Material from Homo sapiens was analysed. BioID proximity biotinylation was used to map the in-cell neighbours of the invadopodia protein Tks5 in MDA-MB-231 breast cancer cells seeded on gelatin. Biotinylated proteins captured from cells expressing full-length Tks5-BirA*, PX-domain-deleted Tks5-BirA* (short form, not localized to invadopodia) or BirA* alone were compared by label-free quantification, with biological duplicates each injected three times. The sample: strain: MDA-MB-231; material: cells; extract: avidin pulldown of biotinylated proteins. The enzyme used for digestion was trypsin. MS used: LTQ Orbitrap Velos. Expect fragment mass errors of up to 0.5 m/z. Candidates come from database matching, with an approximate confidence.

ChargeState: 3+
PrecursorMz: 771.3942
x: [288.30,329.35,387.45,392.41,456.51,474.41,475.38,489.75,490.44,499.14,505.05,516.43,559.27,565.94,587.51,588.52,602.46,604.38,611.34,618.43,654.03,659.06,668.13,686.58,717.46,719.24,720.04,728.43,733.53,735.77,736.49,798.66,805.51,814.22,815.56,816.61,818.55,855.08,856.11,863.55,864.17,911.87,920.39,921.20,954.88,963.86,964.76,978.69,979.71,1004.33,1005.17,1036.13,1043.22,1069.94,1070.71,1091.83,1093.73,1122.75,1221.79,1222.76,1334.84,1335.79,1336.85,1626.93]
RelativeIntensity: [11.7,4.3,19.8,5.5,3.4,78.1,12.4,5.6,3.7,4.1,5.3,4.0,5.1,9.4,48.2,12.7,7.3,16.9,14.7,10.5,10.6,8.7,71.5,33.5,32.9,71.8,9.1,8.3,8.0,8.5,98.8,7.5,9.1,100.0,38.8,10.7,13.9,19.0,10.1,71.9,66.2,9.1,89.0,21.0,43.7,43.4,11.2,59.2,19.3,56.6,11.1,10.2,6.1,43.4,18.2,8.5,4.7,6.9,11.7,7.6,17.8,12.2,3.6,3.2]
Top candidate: [+57.0215]-DRFQLTDC[+57.0215]QIYEVLSVIR
Est. probability: 60%
Competing matches: D[+57.0215]RFQLTDC[+57.0215]QIYEVLSVIR, probability 30%
Too few site-determining ions to place the modification firmly.
Taxon: Homo sapiens
Precursor neutral mass: 2311.161 Da
Annotation (best match): 288.30 is y2+; 387.45 is y3+; 474.41 is y4+; 587.51 is y5+; 686.58 is y6+; 815.56 is y7+; 978.69 is y8+; 489.75 is y8++; 1091.83 is y9+; 855.08 is y14++; 329.35 is b2+; 604.38 is b4+; 717.46 is b5+; 818.55 is b6+; 1093.73 is b8+; 1221.79 is b9+; 611.34 is b9++; 1334.84 is b10+; 668.13 is b10++; 1626.93 is b12+; 814.22 is b12++; 863.55 is b13++; 920.39 is b14++; 963.86 is b15++; 1069.94 is b17++; 456.51 is y4-H2O+; 659.06 is b10-H2O++; 1004.33 is b16-H2O++; 475.38 is y4+ isotope; 588.52 is y5+ isotope; 816.61 is y7+ isotope; 979.71 is y8+ isotope; 1222.76 is b9+ isotope; 1335.79 is b10+ isotope